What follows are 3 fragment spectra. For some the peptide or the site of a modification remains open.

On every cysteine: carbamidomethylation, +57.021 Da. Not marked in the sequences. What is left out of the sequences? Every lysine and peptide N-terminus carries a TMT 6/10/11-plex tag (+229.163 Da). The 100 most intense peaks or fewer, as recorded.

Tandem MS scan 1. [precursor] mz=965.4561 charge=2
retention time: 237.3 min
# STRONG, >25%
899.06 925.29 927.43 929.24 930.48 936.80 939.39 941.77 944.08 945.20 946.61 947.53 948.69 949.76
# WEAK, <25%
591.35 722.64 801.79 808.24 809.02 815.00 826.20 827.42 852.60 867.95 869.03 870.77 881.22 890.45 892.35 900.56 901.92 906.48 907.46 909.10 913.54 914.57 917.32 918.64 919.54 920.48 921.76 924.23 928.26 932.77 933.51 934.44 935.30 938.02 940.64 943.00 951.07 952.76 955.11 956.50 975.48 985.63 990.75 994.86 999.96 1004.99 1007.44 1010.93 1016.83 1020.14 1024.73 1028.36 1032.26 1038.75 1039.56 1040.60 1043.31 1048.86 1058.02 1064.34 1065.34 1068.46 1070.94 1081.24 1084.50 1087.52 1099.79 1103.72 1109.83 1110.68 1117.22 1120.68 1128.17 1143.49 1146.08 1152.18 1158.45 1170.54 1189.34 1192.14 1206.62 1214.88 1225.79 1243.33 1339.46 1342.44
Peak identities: -
Matches: unidentified
Precursor neutral mass: 1928.898 Da

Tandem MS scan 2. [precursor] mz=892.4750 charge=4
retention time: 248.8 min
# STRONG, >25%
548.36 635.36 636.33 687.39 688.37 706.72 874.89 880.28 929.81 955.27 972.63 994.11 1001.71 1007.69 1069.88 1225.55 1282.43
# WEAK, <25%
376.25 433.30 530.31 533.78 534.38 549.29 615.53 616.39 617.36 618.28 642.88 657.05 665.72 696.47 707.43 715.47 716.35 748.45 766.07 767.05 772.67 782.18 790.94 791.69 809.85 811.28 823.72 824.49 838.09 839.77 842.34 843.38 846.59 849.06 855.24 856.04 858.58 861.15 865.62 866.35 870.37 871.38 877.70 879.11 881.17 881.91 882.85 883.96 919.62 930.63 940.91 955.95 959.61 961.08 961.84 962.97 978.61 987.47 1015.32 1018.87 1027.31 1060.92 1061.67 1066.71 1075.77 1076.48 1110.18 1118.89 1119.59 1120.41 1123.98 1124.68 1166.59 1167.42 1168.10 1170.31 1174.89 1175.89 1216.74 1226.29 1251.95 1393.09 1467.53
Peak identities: b5 687.39; y4 635.36; y3 548.36; b16(2+) 929.81; y17(2+) 1069.88; b21(2+) 1225.55; b15(2+) 880.28; b5 13C 688.37; y4 13C 636.33; b17(2+) 994.11; b18(2+) 1075.77; y2 433.30; y1 376.25; y4-H2O 617.36; y3 13C 549.29; y5 748.45; y3-H2O 530.31; b14(2+) 823.72; b9 or b18-H2O(2+) 1066.71; b20(2+) 1175.89
Matches:
  VGETAPPNAYTVTDLVEYSIVIEQLSN(+0.98)GK 98%
Cleavages seen: 14 of 28; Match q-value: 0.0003; Protein: Dolichyl-diphosphooligosaccharide--protein glycosyltransferase 48 kDa subunit (Ddost, Q641Y0); Location: 301-329; Precursor neutral mass: 3565.871 Da

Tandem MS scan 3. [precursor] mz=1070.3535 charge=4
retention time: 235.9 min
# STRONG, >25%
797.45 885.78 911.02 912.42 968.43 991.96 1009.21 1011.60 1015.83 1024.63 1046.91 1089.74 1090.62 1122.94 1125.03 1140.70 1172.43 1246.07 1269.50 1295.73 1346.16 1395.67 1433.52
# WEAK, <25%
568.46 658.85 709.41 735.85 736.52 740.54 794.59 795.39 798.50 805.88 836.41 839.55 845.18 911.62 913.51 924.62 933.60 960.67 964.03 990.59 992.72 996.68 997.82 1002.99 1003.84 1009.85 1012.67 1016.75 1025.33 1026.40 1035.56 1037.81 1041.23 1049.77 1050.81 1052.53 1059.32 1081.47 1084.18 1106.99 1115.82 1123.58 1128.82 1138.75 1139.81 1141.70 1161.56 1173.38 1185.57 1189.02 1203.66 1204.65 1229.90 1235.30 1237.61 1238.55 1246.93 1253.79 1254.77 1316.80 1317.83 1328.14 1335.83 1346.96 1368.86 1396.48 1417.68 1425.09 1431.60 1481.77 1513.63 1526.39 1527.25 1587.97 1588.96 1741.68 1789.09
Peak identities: y35(3+) or y20(2+) 1246.07; y8 912.42; b24(2+) 1172.43; y7 797.45; b19-H2O(2+) 885.78; y22(2+) 1346.16; b11 1089.74; b26-H2O(2+) 1269.50; y9 1011.60; b21(2+) 1015.83; y14(2+) 911.02; y21(2+) 1295.73; y10 1140.70; y23(2+) 1395.67; b11 13C 1090.62; y16(2+) 1025.33; y8 13C 913.51; y9 13C 1012.67; b17 1587.97; b17 13C 1588.96; b13-H2O 1185.57; y7 13C 798.50; y11 1253.79; b25(2+) 1229.90; y24(2+) 1431.60; y10 13C 1141.70; b14 1316.80; b15 1417.68; b9 933.60; b22(2+) 1059.32; y11 13C 1254.77; b13 1203.66; b10 990.59; b28(2+) 1513.63; b23(2+) 1115.82; y10-NH3 1123.58; b32(2+) 1741.68
Matches:
  GSLGGFGGAGVGGITAVTVNQSLLN(+0.98)PLKLEVDPNIQAVR 45%
  GSLGGFGGAGVGGITAVTVN(+0.98)QSLLNPLKLEVDPNIQAVR 25%
  GSLGGFGGAGVGGITAVTVNQSLLNPLKLEVDPNIQAVR selected as M+1 10%
  GSLGGFGGAGVGGITAVTVNQ(+0.98)SLLNPLKLEVDPNIQAVR 5%
Protein: Keratin, type II cytoskeletal 8 (Krt8, Q10758); Location: 50-88; Precursor neutral mass: 4277.385 Da

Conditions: Biological source: Rattus norvegicus. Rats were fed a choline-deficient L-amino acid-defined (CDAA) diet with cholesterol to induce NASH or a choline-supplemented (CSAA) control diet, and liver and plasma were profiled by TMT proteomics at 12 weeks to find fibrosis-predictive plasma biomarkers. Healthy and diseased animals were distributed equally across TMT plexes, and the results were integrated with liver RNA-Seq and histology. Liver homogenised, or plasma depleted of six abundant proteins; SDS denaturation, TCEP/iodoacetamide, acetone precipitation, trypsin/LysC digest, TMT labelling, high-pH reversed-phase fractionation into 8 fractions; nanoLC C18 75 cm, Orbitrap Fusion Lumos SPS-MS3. Recorded for this sample: strain: Han Wistar (RjHan:WI); time: 12 weeks on diet; diet: CDAA and CSAA animals mixed in one TMT plex. The digestion used trypsin. Instrument = Orbitrap Fusion Lumos; fragmentation = CID. Fragments were measured at unit resolution, so match them within 0.5 m/z.